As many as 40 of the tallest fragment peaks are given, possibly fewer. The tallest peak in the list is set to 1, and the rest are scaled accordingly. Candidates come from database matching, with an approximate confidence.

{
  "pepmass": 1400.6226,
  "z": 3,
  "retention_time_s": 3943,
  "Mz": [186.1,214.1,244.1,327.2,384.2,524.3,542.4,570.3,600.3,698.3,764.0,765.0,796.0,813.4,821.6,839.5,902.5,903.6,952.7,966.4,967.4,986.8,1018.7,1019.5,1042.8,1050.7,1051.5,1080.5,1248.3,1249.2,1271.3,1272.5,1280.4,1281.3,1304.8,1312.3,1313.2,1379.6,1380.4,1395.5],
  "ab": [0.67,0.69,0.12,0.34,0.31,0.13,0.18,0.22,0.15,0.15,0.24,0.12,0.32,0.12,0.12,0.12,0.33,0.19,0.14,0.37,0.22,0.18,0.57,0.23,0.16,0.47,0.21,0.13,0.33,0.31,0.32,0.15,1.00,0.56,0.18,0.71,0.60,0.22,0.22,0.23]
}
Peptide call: NVLGWQDANSTEFDPTTSHPVVVDM[+15.9949]PEHNPGQM[+31.9898]GGTMR, probability 25% or NVLGWQDANSTEFDPTTSHPVVVDM[+15.9949]PEHNPGQMGGTM[+31.9898]R, probability 10%
The fragments leave the site open.
Observed mass: 4198.846 Da
Marked peaks (top candidate):
m/z 186.1: a2+
m/z 214.1: b2+
m/z 327.2: b3+
m/z 384.2: b4+
m/z 542.4: a5+
m/z 570.3: b5+
m/z 698.3: b6+
m/z 796.0: y14++
m/z 813.4: b7+
m/z 952.7: y17++
m/z 966.4: y9+
m/z 967.4: y9+ M+1
m/z 1050.7: y19++
m/z 1080.5: y10+
m/z 1248.3: b23++
m/z 1312.3: y24++
m/z 1379.6: b25++

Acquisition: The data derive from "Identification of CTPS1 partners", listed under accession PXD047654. Origin (species): Homo sapiens. Sample details: strain: HEK293T; material: cells; extract: GFP-Trap immunoprecipitate, on-bead tryptic digest. The proteins underwent trypsin digestion. For these measurements the instrument was Orbitrap Fusion and fragmentation was done by HCD. The fragment scans are low resolution (about ±0.5 m/z).